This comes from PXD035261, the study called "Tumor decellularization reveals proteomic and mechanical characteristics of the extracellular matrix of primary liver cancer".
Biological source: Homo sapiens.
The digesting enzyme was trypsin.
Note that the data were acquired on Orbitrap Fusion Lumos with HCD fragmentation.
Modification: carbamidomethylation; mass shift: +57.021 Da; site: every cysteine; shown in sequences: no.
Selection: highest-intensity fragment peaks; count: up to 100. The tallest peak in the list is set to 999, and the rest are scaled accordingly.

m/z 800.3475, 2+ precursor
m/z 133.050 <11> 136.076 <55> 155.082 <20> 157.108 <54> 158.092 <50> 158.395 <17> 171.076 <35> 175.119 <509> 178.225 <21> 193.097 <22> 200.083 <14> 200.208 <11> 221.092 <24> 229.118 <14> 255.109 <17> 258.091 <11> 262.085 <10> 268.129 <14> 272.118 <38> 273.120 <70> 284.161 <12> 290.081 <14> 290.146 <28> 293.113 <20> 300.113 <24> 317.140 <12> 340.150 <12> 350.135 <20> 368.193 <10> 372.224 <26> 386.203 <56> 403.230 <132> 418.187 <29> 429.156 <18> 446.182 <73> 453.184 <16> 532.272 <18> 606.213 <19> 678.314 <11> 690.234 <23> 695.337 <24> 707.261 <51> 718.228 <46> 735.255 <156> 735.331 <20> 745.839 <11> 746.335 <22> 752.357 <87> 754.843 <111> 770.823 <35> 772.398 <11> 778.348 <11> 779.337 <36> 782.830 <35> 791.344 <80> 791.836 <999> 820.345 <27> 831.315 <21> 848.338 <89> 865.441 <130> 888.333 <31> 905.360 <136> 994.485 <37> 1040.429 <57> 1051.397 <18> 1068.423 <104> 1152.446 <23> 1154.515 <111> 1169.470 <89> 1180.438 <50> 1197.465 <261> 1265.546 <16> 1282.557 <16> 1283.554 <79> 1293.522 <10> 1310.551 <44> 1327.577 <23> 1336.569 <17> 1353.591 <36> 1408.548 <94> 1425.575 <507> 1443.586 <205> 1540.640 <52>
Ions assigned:
791.836 → precursor-NH3++
175.119 → y1
1425.575 → b11
1197.465 → b9
1443.586 → y11
735.255 → b5
905.360 → b7
403.230 → y3
865.441 → y7
1154.515 → y9
1068.423 → b8
1408.548 → b11-NH3
848.338 → b6
1169.470 → a9
752.357 → y6
791.344 → precursor-H2O++
1283.554 → y10
446.182 → b3
273.120 → y2-NH3
1040.429 → a8
386.203 → y3-NH3
136.076 → imm(Y)
157.108 → y1-H2O
707.261 → a5
1180.438 → b9-NH3
158.092 → y1-NH3
718.228 → b5-NH3
1310.551 → b10
994.485 → y8
888.333 → b7-NH3
418.187 → a3
290.146 → y2
820.345 → a6
221.092 → int(GY)
695.337 → y5
300.113 → b2-NH3
193.097 → int(GY-CO)
831.315 → b6-NH3
735.331 → y6-NH3
293.113 → int(YE)
350.135 → int(GYE)
606.213 → b4
1051.397 → b8-NH3
429.156 → b3-NH3
532.272 → y4
1265.546 → y10-H2O
1282.557 → a10
453.184 → b7++
229.118 → int(LD)
290.081 → int(CE)
317.140 → b2
678.314 → y5-NH3
1293.522 → b10-NH3
262.085 → int(CE-CO)
Peptide candidates:
* RCECEIGYELDR [very strong]
Modified residues: only the fixed ones; Chemical formula: C64H102N20O24S2; Theoretical neutral mass: 1598.6817 Da; Error: -0.8 ppm; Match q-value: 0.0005; Source protein: Fibrillin-1 (FBN1, P35555); Location: 1469-1480; Measured neutral mass: 1598.680 Da; Order not shown by the fragments: none